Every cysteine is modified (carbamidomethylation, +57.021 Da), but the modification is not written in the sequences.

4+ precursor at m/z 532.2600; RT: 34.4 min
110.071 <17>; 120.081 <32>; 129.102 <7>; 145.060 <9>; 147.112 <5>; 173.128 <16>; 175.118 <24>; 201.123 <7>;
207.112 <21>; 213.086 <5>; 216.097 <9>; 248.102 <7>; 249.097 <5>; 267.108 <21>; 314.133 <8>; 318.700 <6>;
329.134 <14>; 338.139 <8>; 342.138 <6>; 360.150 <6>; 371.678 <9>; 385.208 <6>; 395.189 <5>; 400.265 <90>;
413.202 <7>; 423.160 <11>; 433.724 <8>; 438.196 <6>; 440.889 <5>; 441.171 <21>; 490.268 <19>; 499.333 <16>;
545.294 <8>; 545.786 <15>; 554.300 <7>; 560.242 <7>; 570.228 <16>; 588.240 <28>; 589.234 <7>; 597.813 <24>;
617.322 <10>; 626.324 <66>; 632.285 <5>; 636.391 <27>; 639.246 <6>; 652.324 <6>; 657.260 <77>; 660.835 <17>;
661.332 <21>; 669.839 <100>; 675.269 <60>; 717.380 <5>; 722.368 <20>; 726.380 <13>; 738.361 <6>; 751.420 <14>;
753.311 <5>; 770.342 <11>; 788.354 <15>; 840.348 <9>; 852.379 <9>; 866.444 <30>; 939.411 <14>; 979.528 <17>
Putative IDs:
  HESSFSLSGSQIDDHVPKR	99%
Formula: C90H140N28O32
Calculated monoisotopic mass: 2125.0188 Da
Mass error: -3.7 ppm
Bond coverage: 15 of 18
Organism: Homo sapiens
Measured neutral mass: 2125.011 Da
Residues whose order the peaks leave open: H1-E2, P17-K18
Fragment assignments:
110.071 <17> H immonium; 120.081 <32> F immonium; 129.102 <7> ?; 145.060 <9> SG internal; 147.112 <5> ?; 173.128 <16> SL-CO internal; 175.118 <24> y1+; 201.123 <7> SL internal;
207.112 <21> ?; 213.086 <5> ?; 216.097 <9> SQ internal; 248.102 <7> ?; 249.097 <5> b2-H2O+; 267.108 <21> b2+; 314.133 <8> ?; 318.700 <6> y5++;
329.134 <14> b6-H2O++; 338.139 <8> b6++; 342.138 <6> ?; 360.150 <6> SGSQ internal; 371.678 <9> ?; 385.208 <6> ?; 395.189 <5> ?; 400.265 <90> y3+;
413.202 <7> ?; 423.160 <11> b4-H2O+; 433.724 <8> y7++; 438.196 <6> b8++; 440.889 <5> ?; 441.171 <21> b4+; 490.268 <19> y8++; 499.333 <16> y4+;
545.294 <8> y9-H2O++; 545.786 <15> y9-NH3++; 554.300 <7> y9++; 560.242 <7> a5+; 570.228 <16> b5-H2O+; 588.240 <28> b5+; 589.234 <7> ?; 597.813 <24> y10++;
617.322 <10> y11-H2O++; 626.324 <66> y11++; 632.285 <5> ?; 636.391 <27> y5+; 639.246 <6> ?; 652.324 <6> ?; 657.260 <77> b6-H2O+; 660.835 <17> y12-H2O++;
661.332 <21> y12-NH3++; 669.839 <100> y12++; 675.269 <60> b6+; 717.380 <5> y13-H2O++; 722.368 <20> ?; 726.380 <13> y13++; 738.361 <6> ?; 751.420 <14> y6+;
753.311 <5> ?; 770.342 <11> b7-H2O+; 788.354 <15> b7+; 840.348 <9> ?; 852.379 <9> ?; 866.444 <30> y7+; 939.411 <14> ?; 979.528 <17> y8+

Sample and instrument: Organism: Homo sapiens. Peptides were fragmented with HCD.